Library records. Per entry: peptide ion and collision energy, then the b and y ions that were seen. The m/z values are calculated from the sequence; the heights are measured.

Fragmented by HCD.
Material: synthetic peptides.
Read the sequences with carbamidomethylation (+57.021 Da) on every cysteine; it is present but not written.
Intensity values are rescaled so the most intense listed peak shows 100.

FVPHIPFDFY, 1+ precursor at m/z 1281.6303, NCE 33
247.144 14 b2
344.197 4 b3
444.177 6 y3
481.256 100 b4
594.340 51 b5
688.298 68 y5
801.382 16 y6
1035.493 23 y8

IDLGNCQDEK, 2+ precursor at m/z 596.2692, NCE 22
147.113 8 y1
229.118 45 b2
276.155 13 y2
342.202 15 b3
391.182 7 y3
397.161 2 y6²⁺
399.224 4 b4
425.672 1 y7²⁺
482.214 100 y8²⁺
513.267 5 b5
519.241 6 y4
539.727 12 y9²⁺
673.297 2 b6
679.272 13 y5
793.315 15 y6
801.356 2 b7
850.336 66 y7
916.383 7 b8
963.420 45 y8
1045.426 3 b9
1078.447 28 y9

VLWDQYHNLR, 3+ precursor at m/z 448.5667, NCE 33
175.119 40 y1
213.160 33 b2
270.156 13 y4²⁺
288.203 23 y2
351.688 13 y5²⁺
399.239 1 b3
402.246 66 y3
415.717 14 y6²⁺
473.230 68 y7²⁺
539.305 100 y4
566.270 70 y8²⁺
622.812 16 y9²⁺
702.368 78 y5
830.427 59 y6
945.454 93 y7
1131.533 5 y8

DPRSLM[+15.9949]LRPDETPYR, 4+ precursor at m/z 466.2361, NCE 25
175.119 7 y1
213.087 1 b2
218.121 31 y3²⁺
228.614 1 b4²⁺
268.645 3 y4²⁺
285.156 1 b5²⁺
329.180 1 b8³⁺
338.182 12 y2
358.673 4 b6²⁺
361.531 1 b9³⁺
399.873 1 b10³⁺
415.215 1 b7²⁺
435.235 100 y3
442.887 2 b11³⁺
456.220 2 b4
469.575 1 y11³⁺
476.570 1 b12³⁺
493.266 3 b8²⁺
517.257 1 y8²⁺
536.283 5 y4
541.792 16 b9²⁺
550.619 4 y13³⁺
569.304 6 b5
573.799 11 y9²⁺
582.970 4 y14³⁺
599.306 10 b10²⁺
647.316 9 y10²⁺
663.827 46 b11²⁺
665.325 2 y5
714.351 7 b12²⁺
716.340 1 b6
877.405 1 y7

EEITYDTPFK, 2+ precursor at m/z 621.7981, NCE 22
147.113 5 y1
259.092 53 b2
294.181 2 y2
372.177 13 b3
385.690 1 y6²⁺
391.234 23 y3
436.213 19 y7²⁺
473.224 5 b4
492.282 24 y4
492.755 24 y8²⁺
557.277 1 y9²⁺
607.309 62 y5
636.288 1 b5
751.314 1 b6
770.372 73 y6
852.362 1 b7
871.420 100 y7
984.504 34 y8
1096.483 1 b9
1113.546 1 y9

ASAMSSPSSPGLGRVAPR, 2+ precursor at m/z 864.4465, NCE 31
175.119 35 y1
230.114 22 b3
272.172 36 y2
343.209 25 y3
361.154 14 b4
442.277 24 y4
448.186 8 b5
461.783 42 y9²⁺
505.299 13 y10²⁺
535.218 9 b6
597.341 100 y12²⁺
640.857 42 y13²⁺
684.373 14 y14²⁺
749.893 28 y15²⁺
785.412 33 y16²⁺
828.928 10 y17²⁺
922.558 36 y9
1193.675 49 y12
1280.707 10 y13
1456.721 24 b16

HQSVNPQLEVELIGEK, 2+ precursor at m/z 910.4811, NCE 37
147.113 29 y1
266.125 100 b2
276.155 8 y2
333.177 70 y3
353.157 24 b3
446.261 35 y4
452.225 17 b4
452.735 23 b8²⁺
517.257 18 b9²⁺
559.345 23 y5
566.268 65 b5
566.791 6 b10²⁺
631.312 4 b11²⁺
663.321 7 b6
688.388 22 y6
787.456 18 y7
791.379 18 b7
904.464 15 b8
916.499 14 y8
1029.583 11 y9
1033.506 28 b9
1132.575 9 b10
1157.641 4 y10
1254.694 25 y11
1261.617 23 b11
1368.737 8 y12
1374.701 8 b12
1554.837 6 y14

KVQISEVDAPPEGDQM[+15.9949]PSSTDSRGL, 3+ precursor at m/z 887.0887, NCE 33
228.171 2 b2
345.224 2 y3
356.229 6 b3
432.257 45 y4
460.228 13 y9²⁺
469.313 8 b4
533.745 2 y10²⁺
534.290 2 b10²⁺
547.283 9 y5
556.345 3 b5
648.331 9 y6
685.388 9 b6
735.363 14 y7
784.456 8 b7
796.846 5 y15²⁺
822.395 15 y8
845.373 28 y16²⁺
899.483 19 b8
919.435 100 b17²⁺
919.448 100 y9
970.520 37 b9
1066.483 6 y10
1194.542 2 y11
1366.590 2 y13

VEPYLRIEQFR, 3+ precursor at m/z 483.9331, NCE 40
175.119 73 y1
229.118 20 b2
322.187 11 y2
326.171 9 b3
450.246 9 y3
481.283 20 y7²⁺
562.814 58 y8²⁺
611.341 100 y9²⁺